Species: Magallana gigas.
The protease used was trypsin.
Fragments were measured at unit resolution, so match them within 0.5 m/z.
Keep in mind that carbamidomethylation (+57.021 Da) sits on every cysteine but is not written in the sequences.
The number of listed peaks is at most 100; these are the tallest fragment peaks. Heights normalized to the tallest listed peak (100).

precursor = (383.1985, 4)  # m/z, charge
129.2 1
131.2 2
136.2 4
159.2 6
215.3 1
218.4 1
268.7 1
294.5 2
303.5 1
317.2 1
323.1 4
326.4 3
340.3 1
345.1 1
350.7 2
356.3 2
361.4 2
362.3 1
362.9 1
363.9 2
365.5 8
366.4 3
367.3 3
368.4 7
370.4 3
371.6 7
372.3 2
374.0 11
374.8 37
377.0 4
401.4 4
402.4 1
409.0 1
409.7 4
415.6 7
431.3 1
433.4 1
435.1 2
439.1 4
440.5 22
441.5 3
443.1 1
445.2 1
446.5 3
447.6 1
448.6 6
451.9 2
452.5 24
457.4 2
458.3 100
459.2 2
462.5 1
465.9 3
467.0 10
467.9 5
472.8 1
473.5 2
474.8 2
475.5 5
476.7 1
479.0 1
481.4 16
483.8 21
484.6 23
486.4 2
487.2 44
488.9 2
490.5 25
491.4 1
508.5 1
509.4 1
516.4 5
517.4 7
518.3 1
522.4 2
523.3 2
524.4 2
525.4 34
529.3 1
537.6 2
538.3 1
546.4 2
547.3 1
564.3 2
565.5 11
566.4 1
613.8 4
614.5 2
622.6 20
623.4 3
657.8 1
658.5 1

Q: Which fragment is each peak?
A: 440.5 (y7++), 483.8 (y8++ +S), 565.5 (y9++ +Y), 622.6 (y10++ +N), 458.3 (y12+++ +GA), 487.2 (y13+++ +S), 159.2 (b2 +AS), 136.2 (imm. Y)

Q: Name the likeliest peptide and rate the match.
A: ASGANYSIHQEKPK (prob. 0.85)

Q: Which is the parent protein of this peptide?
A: Coactosin-like protein (CGI_10006952, K1R3G2), residues 135 to 148; the same sequence is also encoded elsewhere (other genes: 1).